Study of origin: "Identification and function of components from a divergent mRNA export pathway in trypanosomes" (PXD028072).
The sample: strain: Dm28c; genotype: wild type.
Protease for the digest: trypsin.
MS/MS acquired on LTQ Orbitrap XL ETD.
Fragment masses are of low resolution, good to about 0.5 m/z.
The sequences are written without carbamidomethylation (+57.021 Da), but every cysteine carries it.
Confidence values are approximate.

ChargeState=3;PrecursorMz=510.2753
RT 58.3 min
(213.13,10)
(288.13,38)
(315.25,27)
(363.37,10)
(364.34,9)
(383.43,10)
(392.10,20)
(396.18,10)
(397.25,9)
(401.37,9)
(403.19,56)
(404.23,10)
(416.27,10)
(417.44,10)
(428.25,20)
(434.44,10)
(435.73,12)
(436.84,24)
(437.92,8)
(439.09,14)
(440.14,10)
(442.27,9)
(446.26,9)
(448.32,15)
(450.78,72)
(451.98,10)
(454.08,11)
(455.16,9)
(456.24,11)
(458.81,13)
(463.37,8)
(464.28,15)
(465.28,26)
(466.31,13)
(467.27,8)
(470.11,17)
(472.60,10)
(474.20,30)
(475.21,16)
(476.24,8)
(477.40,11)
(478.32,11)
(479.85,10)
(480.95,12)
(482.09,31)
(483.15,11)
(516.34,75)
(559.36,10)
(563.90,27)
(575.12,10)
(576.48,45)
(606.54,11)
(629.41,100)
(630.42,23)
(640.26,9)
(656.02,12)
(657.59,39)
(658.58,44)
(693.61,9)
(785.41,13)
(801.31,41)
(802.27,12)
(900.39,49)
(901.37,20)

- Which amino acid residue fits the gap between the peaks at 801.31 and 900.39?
  The match is valine (V): gap 99.08, residue mass 99.07.

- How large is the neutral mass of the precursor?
  1527.804 Da, which is the difference m/z − 1.00728 multiplied by 3.

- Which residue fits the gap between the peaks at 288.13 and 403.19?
  Gap 115.06: aspartate (D), residue mass 115.03.

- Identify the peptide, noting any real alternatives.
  {"VWNEGASGVIIDLR": "99%"}

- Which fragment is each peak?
  y5 = 629.41, y4 = 516.34, b9^2 = 450.78, y3 = 403.19, b9 = 900.39, b8 = 801.31, y2 = 288.13, b11^2 = 563.90, y8^2 = 436.84, y5 iso1 = 630.42, b9 iso1 = 901.37, y7 = 785.41, b8 iso1 = 802.27, y3 iso1 = 404.23, b6-NH3 = 640.26, b8^2 = 401.37